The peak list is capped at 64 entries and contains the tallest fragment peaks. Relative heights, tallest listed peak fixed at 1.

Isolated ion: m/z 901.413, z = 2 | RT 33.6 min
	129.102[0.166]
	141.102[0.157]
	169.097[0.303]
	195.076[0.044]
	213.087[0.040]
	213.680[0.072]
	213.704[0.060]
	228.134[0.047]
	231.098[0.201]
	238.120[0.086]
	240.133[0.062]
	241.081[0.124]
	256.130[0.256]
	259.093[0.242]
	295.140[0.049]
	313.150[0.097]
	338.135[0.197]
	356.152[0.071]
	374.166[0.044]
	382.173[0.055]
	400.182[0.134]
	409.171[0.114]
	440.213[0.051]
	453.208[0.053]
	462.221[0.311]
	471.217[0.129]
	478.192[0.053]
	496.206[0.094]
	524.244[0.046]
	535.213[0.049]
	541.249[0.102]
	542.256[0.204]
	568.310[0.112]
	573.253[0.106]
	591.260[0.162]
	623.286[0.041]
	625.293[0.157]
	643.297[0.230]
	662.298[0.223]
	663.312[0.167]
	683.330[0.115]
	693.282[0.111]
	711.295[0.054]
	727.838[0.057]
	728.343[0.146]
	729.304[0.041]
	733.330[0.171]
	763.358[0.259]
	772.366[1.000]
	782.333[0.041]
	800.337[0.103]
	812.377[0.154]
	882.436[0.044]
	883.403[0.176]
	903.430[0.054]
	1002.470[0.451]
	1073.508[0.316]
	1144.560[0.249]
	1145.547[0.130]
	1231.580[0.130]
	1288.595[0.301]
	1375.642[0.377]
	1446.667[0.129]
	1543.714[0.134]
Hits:
* EEPASGSAATPAAAEKDEA, 0.98
Modifications: none | Theoretical neutral mass: 1800.8014 Da | Intensity explained: 74% | Protein match: Myristoylated alanine-rich C-kinase substrate (Marcks, P26645) | Residues: 70-88 | Peptide ends: one end was not made by the enzyme
Peak labels: int PA-CO (141.102), int PA (169.097), a2 (231.098), int PAS-H2O (238.120), int PAA (240.133), b2-H2O (241.081), int PAS (256.130), b2 (259.093), int PASG (313.150), b3-H2O (338.135), b3 (356.152), int PASGS (400.182), b4-H2O (409.171), int PAAAE (440.213), y4 (462.221), int PASGSA (471.217), b5-H2O (496.206), int PAAAEK (568.310), y5-H2O (573.253), y5 (591.260), y6 (662.298), b8-H2O (711.295), b8 (729.304), y7 (733.330), y17-H2O^2 (763.358), y17^2 (772.366), b9-H2O (782.333), b9 (800.337), y9-H2O (883.403), y10 (1002.470), y11 (1073.508), y12 (1144.560), y13 (1231.580), y14 (1288.595), y15 (1375.642), y16 (1446.667), y17 (1543.714)

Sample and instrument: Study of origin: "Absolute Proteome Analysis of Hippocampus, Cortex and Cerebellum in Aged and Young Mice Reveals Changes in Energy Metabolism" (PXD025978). Sample species: Mus musculus. Conditions of this sample: strain: C57BL/10J; extract: SDS lysate, MED FASP LysC and trypsin digest. Proteins were digested with trypsin. Recorded with HCD fragmentation (instrument: Q Exactive HF).